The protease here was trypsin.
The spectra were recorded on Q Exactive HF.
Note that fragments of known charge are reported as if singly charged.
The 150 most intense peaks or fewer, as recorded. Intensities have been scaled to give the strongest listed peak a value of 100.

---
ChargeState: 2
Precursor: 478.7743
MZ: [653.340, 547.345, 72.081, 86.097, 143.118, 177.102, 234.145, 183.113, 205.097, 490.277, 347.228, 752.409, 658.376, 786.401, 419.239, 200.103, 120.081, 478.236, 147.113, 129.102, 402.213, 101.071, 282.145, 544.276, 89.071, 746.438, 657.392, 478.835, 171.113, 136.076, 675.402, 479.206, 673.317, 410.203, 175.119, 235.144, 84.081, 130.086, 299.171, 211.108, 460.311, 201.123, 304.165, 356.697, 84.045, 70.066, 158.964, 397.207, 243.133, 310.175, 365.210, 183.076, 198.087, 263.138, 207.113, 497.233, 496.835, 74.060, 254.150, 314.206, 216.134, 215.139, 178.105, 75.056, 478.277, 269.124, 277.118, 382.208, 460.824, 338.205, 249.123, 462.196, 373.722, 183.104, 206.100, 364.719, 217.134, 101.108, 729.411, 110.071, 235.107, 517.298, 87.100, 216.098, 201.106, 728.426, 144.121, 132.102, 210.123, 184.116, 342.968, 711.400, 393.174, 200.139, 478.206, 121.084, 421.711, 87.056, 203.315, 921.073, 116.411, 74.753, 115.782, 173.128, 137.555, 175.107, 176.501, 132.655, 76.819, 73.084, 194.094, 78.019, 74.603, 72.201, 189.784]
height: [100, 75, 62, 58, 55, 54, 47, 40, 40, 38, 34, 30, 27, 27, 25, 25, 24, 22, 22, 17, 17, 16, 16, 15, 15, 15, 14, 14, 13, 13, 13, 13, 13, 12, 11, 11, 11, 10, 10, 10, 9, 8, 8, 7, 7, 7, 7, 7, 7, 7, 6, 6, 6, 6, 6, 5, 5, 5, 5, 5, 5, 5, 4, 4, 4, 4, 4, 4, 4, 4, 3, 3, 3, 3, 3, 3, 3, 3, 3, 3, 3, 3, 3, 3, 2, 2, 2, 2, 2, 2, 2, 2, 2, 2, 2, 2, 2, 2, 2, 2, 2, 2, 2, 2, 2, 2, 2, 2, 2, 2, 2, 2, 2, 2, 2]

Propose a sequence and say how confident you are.
(-17.03)-QVAQSILSK
Est. probability: 0.99

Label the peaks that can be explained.
147.113 y1, 234.145 y2, 347.228 y3, 460.311 y4, 547.345 y5, 675.402 y6, 338.205 y6++, 746.438 y7, 373.722 y7++, 211.108 b2, 282.145 b3, 410.203 b4, 497.233 b5, 129.102 y1-H2O, 130.086 y1-NH3, 216.134 y2-H2O, 657.392 y6-H2O, 658.376 y6-NH3, 728.426 y7-H2O, 729.411 y7-NH3, 364.719 y7-H2O++, 365.210 y7-NH3++, 393.174 b4-NH3, 84.045 a1, 183.113 a2, 254.150 a3, 382.208 a4, 299.171 VAQ internal, 314.206 SIL internal, 72.081 immonium V, 84.081 immonium K-NH3, 86.097 immonium L/I, 101.071 immonium Q, 101.108 immonium K, 73.084 immonium V M+1, 87.100 immonium L/I M+1, 184.116 a2 M+1